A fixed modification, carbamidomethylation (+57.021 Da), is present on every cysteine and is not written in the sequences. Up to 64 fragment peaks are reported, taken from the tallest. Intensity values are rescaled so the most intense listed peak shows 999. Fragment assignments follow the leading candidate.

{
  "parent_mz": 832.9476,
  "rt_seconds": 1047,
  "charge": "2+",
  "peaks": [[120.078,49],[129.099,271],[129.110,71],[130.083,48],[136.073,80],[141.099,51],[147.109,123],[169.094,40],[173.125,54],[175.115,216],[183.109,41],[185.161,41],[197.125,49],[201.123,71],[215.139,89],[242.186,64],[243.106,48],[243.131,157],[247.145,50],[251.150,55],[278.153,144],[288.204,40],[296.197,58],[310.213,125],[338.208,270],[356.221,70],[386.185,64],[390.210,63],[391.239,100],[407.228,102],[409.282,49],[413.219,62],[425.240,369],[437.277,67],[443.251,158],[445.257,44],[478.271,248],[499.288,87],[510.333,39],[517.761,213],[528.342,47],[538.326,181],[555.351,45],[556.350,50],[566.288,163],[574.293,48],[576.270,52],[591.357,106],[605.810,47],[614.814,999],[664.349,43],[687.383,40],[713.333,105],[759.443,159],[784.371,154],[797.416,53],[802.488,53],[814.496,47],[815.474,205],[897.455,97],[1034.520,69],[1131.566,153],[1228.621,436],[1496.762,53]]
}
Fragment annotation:
- y12^2+, 614.81
- y12, 1228.62
- b3, 338.21
- y10^2+, 517.76
- y11^2+, 566.29
- y8, 784.37
- y11, 1131.57
- a3, 310.21
- y7, 713.33
- y9, 897.46
- y10, 1034.52
- b4, 437.28
- y4, 390.21
- internal HL, 251.15
- y6, 576.27
- a4, 409.28
- y12-H2O^2+, 605.81
- internal PPHL, 445.26
- y13^2+, 664.35
Candidates:
  (pyro)-QLIVPPHLAHGESGAR - confident, 99%
PTMs: cyclisation to pyroglutamate on the N-terminus
Calculated mass: 1663.8794 Da
Matched intensity: 43%
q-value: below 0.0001
Protein match: Peptidyl-prolyl cis-trans isomerase FKBP10 (FKBP10, Q96AY3)
Residues: 453-468
Taxon: Homo sapiens
Neutral mass: 1663.881 Da
Order taken from the database: Q1-I3, G11-E12, S13-R16

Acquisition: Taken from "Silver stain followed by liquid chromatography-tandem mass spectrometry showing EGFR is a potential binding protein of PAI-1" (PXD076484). Sampled organism(s): Homo sapiens. The sample: strain: Panc-1; material: pancreatic ductal adenocarcinoma cells; treatment: pull-down with bait Flag-PAI-1; extract: anti-Flag immunoprecipitate. The sample was digested using trypsin. Instrument and fragmentation method: Q Exactive Plus, HCD.